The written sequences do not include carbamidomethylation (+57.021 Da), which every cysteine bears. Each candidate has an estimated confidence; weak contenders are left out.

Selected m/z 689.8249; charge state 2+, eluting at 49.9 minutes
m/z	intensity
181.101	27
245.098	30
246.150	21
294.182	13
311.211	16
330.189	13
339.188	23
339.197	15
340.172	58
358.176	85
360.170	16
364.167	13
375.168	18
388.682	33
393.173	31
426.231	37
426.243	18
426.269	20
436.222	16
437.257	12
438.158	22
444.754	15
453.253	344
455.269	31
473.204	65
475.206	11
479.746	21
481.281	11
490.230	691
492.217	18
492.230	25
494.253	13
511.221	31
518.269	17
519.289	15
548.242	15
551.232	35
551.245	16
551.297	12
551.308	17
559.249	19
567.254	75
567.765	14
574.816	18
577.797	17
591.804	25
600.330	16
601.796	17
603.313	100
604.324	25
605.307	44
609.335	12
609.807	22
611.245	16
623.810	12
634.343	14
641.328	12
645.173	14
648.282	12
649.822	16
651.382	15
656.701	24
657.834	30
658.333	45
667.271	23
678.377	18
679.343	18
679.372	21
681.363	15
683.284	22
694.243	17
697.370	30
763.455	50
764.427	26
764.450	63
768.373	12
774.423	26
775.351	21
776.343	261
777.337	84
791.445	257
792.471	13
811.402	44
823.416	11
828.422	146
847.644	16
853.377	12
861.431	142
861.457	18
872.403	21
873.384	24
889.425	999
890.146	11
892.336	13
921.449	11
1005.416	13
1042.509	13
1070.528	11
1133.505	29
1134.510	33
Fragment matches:
b7+ 889.425
y4+ 490.230
b4-H3PO4+ 453.253
b6+ 776.343
b7-H3PO4+ 791.445
y7+ 828.422
a7+ 861.431
y5+ 603.313
int IPM[Oxidation] 358.176
b9++ 567.254
y4-NH3+ 473.204
b3-H3PO4+ 340.172
y7-NH3+ 811.402
y4-CH4SO+ 426.231
b4+ 551.232
b9+ 13C 1134.510
b6++ 388.682
y3+ 393.173
b9+ 1133.505
y7-CH4SO+ 764.427
b3+ 438.158
b7-NH3+ 872.403
b10-H3PO4++ 574.816
y3-H2O+ 375.168
b6-H3PO4+ 678.377
b9-H3PO4++ 518.269
b7-H2O++ 436.222
b8-H3PO4++ 444.754
b10++ 623.810
b5+ 648.282
Interpretation: RNS[Phospho]LPQIPM[Oxidation]LN (99%)
Mods: phosphorylation on S3 and oxidation on M9
Monoisotopic mass: 1377.6476 Da
Precursor mass error: -8.9 ppm
Share of listed intensity explained: 72%
Cleavages seen: 8 of 10
From protein: Protein-tyrosine kinase 2-beta (PTK2B, Q14289)
Position in protein: 373-383
Species: Homo sapiens
Neutral mass: 1377.635 Da
Residues whose order the peaks leave open: R1-S3

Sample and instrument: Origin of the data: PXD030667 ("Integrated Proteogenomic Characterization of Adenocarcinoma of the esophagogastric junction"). The sample was prepared from Homo sapiens. The proteins were cleaved with trypsin. Acquisition instrument: autoflex.